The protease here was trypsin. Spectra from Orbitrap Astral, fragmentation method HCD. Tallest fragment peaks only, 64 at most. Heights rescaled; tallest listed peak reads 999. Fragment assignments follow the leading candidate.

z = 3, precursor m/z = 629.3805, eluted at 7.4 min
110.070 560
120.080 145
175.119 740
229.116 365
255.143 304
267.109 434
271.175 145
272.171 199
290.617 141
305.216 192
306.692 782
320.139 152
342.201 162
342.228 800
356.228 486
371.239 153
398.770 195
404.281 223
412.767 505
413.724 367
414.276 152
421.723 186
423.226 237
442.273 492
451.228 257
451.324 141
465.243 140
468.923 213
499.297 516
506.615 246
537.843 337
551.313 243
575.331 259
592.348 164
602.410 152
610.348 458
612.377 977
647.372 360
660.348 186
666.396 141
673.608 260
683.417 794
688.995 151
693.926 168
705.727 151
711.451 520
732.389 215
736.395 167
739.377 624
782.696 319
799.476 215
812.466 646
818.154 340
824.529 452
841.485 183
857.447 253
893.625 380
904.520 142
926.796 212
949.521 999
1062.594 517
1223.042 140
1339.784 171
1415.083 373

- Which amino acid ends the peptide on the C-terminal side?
  Residue: arginine (R).

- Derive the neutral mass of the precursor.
  Applying (m/z − 1.00728) × 3 yields 1885.120 Da.

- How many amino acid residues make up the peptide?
  Number of residues: 14.

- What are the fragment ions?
  949.521,y8
612.377,b3
683.417,y6
306.692,b3^2
175.119,y1
812.466,y7
110.070,immonium H
711.451,b4
1062.594,y9
499.297,y4
412.767,b5^2
442.273,b1
356.228,b4^2
824.529,b5
267.109,internal HE
537.843,b7^2
255.143,y2-17
451.228,internal LHEA
799.476,b12-17^2
272.171,y2
305.216,whole tag
371.239,y3
414.276,a1
666.396,y12^2

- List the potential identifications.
  [+304.2071]-HLGVLLHEAIQVPR
Match probability: 98%

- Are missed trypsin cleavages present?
  It has none.

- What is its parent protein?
  Dystrophin-related protein 2 (DRP2, Q13474), residues 530 to 543.

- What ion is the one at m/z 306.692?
  The ion at m/z 306.692 is b3^2, corresponding to the first 3 residues (HLG), charge 2+.

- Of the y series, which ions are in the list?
  y1, y2, y3, y4, y6, y7, y8, y9 and y12.